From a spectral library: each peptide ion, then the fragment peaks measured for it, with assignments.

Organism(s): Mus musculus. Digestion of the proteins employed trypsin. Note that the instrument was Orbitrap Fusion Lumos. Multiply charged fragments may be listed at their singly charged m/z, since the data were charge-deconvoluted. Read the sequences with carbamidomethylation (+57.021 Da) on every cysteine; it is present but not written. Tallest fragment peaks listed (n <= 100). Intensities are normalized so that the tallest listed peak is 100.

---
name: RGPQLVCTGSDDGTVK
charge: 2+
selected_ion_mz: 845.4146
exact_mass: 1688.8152
ms2:
- productMz: 145.0610
  height: 5
- productMz: 147.1127
  height: 20
  annotation: "y1"
- productMz: 166.0865
  height: 15
- productMz: 175.1189
  height: 8
- productMz: 178.0533
  height: 37
- productMz: 184.0713
  height: 8
- productMz: 196.0714
  height: 5
- productMz: 202.0820
  height: 8
- productMz: 210.0257
  height: 9
- productMz: 214.0822
  height: 5
- productMz: 220.9265
  height: 7
- productMz: 223.1080
  height: 42
- productMz: 231.1090
  height: 6
- productMz: 241.0929
  height: 16
- productMz: 244.1657
  height: 6
- productMz: 246.1819
  height: 14
  annotation: "y2"
- productMz: 251.1031
  height: 7
- productMz: 253.0934
  height: 7
- productMz: 259.1042
  height: 42
- productMz: 265.9613
  height: 7
- productMz: 280.1302
  height: 13
- productMz: 281.0883
  height: 8
- productMz: 290.1140
  height: 10
- productMz: 298.1157
  height: 29
- productMz: 316.1259
  height: 29
- productMz: 319.1422
  height: 11
- productMz: 331.9729
  height: 10
- productMz: 337.1522
  height: 21
- productMz: 338.1100
  height: 10
- productMz: 355.1377
  height: 34
- productMz: 373.1476
  height: 19
- productMz: 377.1512
  height: 11
- productMz: 387.1324
  height: 12
- productMz: 404.1582
  height: 20
- productMz: 404.2532
  height: 31
  annotation: "y4"
- productMz: 412.1581
  height: 37
- productMz: 422.1710
  height: 12
- productMz: 424.1830
  height: 35
- productMz: 430.1702
  height: 11
- productMz: 445.1832
  height: 12
- productMz: 446.1717
  height: 16
- productMz: 456.1560
  height: 11
- productMz: 463.1958
  height: 16
- productMz: 473.1816
  height: 18
- productMz: 474.1673
  height: 12
- productMz: 481.2065
  height: 43
- productMz: 491.1913
  height: 26
- productMz: 502.2052
  height: 10
- productMz: 509.2013
  height: 9
- productMz: 519.2809
  height: 11
  annotation: "y5"
- productMz: 520.2164
  height: 14
  annotation: "y10++"
- productMz: 530.2025
  height: 23
- productMz: 538.2289
  height: 42
- productMz: 548.2136
  height: 29
- productMz: 552.3224
  height: 9
  annotation: "b5"
- productMz: 559.2252
  height: 34
- productMz: 577.2399
  height: 41
- productMz: 587.2219
  height: 28
- productMz: 595.2509
  height: 100
- productMz: 595.3502
  height: 7
- productMz: 605.2347
  height: 31
- productMz: 623.2433
  height: 8
- productMz: 630.3472
  height: 8
- productMz: 631.3517
  height: 24
- productMz: 644.2479
  height: 15
- productMz: 651.3964
  height: 30
  annotation: "b6"
- productMz: 660.3864
  height: 19
- productMz: 661.3694
  height: 6
- productMz: 662.2587
  height: 35
- productMz: 680.2698
  height: 12
- productMz: 714.3327
  height: 5
- productMz: 758.3084
  height: 9
- productMz: 801.4290
  height: 7
- productMz: 809.3265
  height: 16
- productMz: 811.4258
  height: 20
  annotation: "b7"
- productMz: 815.4381
  height: 18
- productMz: 827.3240
  height: 10
- productMz: 827.4474
  height: 17
- productMz: 827.9076
  height: 7
- productMz: 828.4235
  height: 23
- productMz: 884.4788
  height: 5
  annotation: "a8"
- productMz: 912.4723
  height: 12
  annotation: "b8"
- productMz: 969.5040
  height: 5
  annotation: "b9"
- productMz: 1039.4464
  height: 6
  annotation: "y10"
- productMz: 1056.5138
  height: 6
  annotation: "b10"
- productMz: 1171.5594
  height: 35
  annotation: "b11"
- productMz: 1286.5876
  height: 55
  annotation: "b12"
- productMz: 1288.6061
  height: 6
- productMz: 1343.6299
  height: 10
- productMz: 1400.6309
  height: 14
- productMz: 1416.6542
  height: 5
  annotation: "a14"
- productMz: 1417.6387
  height: 8
- productMz: 1426.6503
  height: 17
  annotation: "b14-H2O"
- productMz: 1428.6284
  height: 5
- productMz: 1444.6545
  height: 33
  annotation: "b14"
- productMz: 1515.7285
  height: 21
  annotation: "y15-H2O"
- productMz: 1543.7533
  height: 7
- productMz: 1544.7180
  height: 9
- productMz: 1671.8168
  height: 56
- productMz: 1673.8068
  height: 25
Certainty: very strong, 99%